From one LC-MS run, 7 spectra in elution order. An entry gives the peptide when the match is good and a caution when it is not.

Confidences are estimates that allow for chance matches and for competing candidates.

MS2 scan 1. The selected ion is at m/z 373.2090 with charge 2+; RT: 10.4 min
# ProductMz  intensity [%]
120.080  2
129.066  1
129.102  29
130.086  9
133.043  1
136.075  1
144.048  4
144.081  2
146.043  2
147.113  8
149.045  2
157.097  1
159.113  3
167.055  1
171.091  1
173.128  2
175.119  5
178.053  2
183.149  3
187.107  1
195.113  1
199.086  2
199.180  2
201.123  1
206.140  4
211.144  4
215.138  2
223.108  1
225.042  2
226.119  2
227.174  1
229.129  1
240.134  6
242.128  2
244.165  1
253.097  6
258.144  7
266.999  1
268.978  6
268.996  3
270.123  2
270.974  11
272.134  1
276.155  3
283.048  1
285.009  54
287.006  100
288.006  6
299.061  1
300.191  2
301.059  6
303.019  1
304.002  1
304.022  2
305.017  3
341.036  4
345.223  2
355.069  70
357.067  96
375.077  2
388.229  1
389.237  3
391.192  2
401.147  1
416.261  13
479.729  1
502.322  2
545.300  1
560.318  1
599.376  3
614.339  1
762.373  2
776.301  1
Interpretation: AAVDLEK - moderate
Matched peaks:
- 147.113: y1
- 276.155: y2
- 389.237: y3
- 129.102: y1-H2O
- 130.086: y1-NH3
- 258.144: y2-H2O

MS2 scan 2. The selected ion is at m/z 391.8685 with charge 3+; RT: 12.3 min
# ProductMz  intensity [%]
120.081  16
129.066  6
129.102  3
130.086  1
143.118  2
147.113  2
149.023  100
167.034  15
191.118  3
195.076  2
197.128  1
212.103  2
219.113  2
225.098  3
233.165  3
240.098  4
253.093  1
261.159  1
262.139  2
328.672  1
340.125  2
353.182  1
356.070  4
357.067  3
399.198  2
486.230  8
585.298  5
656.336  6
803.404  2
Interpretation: EQLFAVSHDK - very strong
Matched peaks:
- 147.113: y1
- 262.139: y2
- 399.198: y3
- 486.230: y4
- 585.298: y5
- 656.336: y6
- 328.672: y6(2+)
- 803.404: y7
- 129.102: y1-H2O
- 130.086: y1-NH3
- 240.098: b2-H2O
- 353.182: b3-H2O
- 340.125: int(SHD)
- 120.081: immonium F

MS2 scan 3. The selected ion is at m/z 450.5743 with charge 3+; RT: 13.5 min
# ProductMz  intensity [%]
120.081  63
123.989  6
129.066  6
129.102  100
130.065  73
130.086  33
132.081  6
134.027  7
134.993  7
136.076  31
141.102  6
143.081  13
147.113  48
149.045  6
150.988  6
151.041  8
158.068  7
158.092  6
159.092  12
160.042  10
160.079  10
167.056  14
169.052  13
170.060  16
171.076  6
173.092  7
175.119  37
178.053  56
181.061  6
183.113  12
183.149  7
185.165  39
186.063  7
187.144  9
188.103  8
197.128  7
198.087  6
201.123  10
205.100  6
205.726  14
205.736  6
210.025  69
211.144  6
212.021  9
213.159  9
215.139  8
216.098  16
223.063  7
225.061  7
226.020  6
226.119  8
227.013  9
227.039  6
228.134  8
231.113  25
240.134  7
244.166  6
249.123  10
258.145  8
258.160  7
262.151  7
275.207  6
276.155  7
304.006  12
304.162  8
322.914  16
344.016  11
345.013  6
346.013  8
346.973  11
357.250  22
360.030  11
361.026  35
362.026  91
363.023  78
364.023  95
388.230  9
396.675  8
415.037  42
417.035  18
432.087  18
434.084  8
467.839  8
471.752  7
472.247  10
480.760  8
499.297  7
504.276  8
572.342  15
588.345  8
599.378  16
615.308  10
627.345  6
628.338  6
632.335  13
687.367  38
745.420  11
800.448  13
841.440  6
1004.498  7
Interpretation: EFINTLQDNKK - strong
Matched peaks:
- 147.113: y1
- 275.207: y2
- 504.276: y4
- 632.335: y5
- 745.420: y6
- 480.760: y8(2+)
- 129.102: y1-H2O
- 130.086: y1-NH3
- 615.308: y5-NH3
- 471.752: y8-H2O(2+)
- 472.247: y8-NH3(2+)
- 249.123: a2
- 120.081: immonium F

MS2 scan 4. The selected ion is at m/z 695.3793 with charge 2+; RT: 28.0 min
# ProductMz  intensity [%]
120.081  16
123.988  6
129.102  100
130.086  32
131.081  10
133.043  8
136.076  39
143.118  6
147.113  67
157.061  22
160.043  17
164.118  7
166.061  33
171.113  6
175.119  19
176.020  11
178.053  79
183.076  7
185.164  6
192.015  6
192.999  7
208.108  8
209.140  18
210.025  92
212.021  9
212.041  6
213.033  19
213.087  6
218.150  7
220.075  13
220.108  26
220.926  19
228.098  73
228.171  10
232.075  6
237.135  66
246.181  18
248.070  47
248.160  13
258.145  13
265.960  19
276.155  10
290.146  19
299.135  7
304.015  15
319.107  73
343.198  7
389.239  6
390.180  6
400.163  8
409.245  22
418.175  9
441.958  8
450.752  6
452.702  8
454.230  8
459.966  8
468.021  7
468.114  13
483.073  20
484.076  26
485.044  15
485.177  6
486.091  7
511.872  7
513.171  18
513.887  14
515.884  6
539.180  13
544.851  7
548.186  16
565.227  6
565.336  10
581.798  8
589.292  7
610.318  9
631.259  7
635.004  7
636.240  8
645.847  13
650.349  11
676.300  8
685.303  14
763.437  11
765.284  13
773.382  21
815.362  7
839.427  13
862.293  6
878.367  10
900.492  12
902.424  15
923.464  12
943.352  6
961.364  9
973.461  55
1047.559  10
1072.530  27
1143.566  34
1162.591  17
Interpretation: VKDFHINFLEK - strong
Matched peaks:
- 147.113: y1
- 276.155: y2
- 389.239: y3
- 650.349: y5
- 763.437: y6
- 900.492: y7
- 450.752: y7(2+)
- 1047.559: y8
- 1162.591: y9
- 581.798: y9(2+)
- 645.847: y10(2+)
- 228.171: b2
- 343.198: b3
- 129.102: y1-H2O
- 130.086: y1-NH3
- 258.145: y2-H2O
- 120.081: immonium F

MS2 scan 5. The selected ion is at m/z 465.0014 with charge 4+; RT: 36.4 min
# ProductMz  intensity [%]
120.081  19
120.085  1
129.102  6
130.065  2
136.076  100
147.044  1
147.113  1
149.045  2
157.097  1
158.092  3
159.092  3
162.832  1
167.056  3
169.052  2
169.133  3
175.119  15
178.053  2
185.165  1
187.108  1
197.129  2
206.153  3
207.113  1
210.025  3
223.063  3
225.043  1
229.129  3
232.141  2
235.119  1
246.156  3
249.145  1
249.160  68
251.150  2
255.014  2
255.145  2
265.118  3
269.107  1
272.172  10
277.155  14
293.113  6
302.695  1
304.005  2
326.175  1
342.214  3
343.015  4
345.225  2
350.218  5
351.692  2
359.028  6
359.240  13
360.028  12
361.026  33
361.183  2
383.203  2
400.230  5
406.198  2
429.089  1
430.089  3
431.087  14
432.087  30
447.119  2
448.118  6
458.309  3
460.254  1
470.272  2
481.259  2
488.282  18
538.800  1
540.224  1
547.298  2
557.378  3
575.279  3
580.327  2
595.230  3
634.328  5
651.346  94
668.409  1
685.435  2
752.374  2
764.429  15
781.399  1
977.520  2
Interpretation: VLHMVGDKPVFSFQPR - strong
Matched peaks:
- 175.119: y1
- 272.172: y2
- 400.230: y3
- 547.298: y4
- 634.328: y5
- 781.399: y6
- 350.218: b3
- 481.259: b4
- 580.327: b5
- 752.374: b7
- 977.520: b9
- 538.800: b10(2+)
- 158.092: y1-NH3
- 255.145: y2-NH3
- 383.203: y3-NH3
- 185.165: a2
- 120.081: immonium F

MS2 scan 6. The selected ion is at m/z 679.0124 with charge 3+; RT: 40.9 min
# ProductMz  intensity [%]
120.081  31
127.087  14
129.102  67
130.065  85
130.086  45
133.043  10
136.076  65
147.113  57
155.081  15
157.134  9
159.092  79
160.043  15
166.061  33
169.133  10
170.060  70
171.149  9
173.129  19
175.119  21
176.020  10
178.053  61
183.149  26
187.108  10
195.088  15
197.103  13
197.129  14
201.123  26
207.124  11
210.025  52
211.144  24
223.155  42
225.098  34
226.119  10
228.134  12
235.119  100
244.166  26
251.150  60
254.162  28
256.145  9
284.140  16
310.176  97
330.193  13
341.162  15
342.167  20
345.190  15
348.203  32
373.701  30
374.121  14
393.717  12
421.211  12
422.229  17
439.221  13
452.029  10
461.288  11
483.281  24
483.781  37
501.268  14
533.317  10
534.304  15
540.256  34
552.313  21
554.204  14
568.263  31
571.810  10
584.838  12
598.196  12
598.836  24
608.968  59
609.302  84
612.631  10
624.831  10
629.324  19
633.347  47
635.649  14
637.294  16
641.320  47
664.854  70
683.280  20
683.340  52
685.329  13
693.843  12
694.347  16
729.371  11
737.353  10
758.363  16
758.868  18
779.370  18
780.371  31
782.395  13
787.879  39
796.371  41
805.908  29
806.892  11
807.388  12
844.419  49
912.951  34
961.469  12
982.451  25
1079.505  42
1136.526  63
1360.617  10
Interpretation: IPHLTISHGPWIDEEYK - very strong
Matched peaks:
- 147.113: y1
- 310.176: y2
- 439.221: y3
- 568.263: y4
- 796.371: y6
- 982.451: y7
- 1079.505: y8
- 540.256: y8(2+)
- 1136.526: y9
- 637.294: y10(2+)
- 1360.617: y11
- 737.353: y12(2+)
- 787.879: y13(2+)
- 844.419: y14(2+)
- 912.951: y15(2+)
- 608.968: y15(3+)
- 961.469: y16(2+)
- 641.320: y16(3+)
- 211.144: b2
- 348.203: b3
- 461.288: b4
- 129.102: y1-H2O
- 130.086: y1-NH3
- 421.211: y3-H2O
- 779.370: y13-NH3(2+)
- 330.193: b3-H2O
- 183.149: a2
- 341.162: int(GPW)
- 374.121: int(DEE)
- 136.076: immonium Y
- 159.092: immonium W
- 609.302: y15(3+) M+1

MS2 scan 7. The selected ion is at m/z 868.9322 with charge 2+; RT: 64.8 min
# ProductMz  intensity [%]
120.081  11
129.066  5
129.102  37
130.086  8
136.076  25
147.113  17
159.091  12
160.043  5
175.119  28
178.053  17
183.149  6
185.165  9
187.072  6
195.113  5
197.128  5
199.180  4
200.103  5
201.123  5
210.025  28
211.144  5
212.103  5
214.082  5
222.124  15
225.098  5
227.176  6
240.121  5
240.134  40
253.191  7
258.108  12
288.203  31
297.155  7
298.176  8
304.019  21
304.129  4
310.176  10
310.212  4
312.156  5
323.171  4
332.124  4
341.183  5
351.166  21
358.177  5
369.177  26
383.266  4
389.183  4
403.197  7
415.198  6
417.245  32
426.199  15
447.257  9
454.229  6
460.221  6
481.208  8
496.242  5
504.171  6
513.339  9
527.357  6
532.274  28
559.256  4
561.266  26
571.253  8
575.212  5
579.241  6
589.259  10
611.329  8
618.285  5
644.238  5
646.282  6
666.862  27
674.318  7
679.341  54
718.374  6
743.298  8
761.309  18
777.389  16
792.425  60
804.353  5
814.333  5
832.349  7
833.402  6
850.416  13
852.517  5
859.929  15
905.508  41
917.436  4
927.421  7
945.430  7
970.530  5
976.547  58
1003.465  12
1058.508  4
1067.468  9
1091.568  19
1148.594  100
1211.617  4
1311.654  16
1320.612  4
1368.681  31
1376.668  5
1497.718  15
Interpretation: [-17.0265]-QKEGYGDALLFDELR - very strong
Matched peaks:
- 175.119: y1
- 288.203: y2
- 417.245: y3
- 532.274: y4
- 679.341: y5
- 792.425: y6
- 905.508: y7
- 976.547: y8
- 1091.568: y9
- 1148.594: y10
- 1311.654: y11
- 1368.681: y12
- 1497.718: y13
- 240.134: b2
- 369.177: b3
- 426.199: b4
- 589.259: b5
- 646.282: b6
- 761.309: b7
- 832.349: b8
- 945.430: b9
- 1058.508: b10
- 1320.612: b12
- 222.124: b2-H2O
- 351.166: b3-H2O
- 571.253: b5-H2O
- 743.298: b7-H2O
- 814.333: b8-H2O
- 927.421: b9-H2O
- 341.183: a3
- 561.266: a5
- 618.285: a6
- 804.353: a8
- 917.436: a9
- 859.929: p-H2O(2+)
- 187.072: int(EG)
- 199.180: int(LL-CO)
- 227.176: int(LL)
- 120.081: immonium F
- 136.076: immonium Y

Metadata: The biological material was derived from Homo sapiens. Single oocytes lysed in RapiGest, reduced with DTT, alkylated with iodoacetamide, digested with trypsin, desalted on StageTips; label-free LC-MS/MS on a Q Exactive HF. Conditions of this sample: material: oocyte (single cell); time: metaphase II; treatment: in vivo maturation. Proteolytic enzyme: trypsin. MS2 spectra: HCD, acquired on Q Exactive HF.